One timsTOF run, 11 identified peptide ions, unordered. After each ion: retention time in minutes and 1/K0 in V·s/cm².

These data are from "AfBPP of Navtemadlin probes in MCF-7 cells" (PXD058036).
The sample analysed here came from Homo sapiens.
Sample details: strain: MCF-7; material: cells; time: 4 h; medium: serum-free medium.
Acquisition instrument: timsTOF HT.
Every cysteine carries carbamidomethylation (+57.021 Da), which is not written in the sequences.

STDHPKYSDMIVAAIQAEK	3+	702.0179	14.4	0.875
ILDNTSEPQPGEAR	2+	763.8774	6.1	0.974
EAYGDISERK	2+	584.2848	4.2	0.867
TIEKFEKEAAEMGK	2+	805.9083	7.9	1.064
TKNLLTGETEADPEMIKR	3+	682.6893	9.4	0.915
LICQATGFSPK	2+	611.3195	8.1	0.910
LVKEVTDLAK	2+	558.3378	7.7	0.905
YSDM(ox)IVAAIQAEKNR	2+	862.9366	9.7	1.168
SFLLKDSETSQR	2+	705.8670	7.7	0.993
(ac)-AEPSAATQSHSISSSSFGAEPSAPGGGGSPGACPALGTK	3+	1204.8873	11.6	1.139
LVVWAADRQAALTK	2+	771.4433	9.7	1.084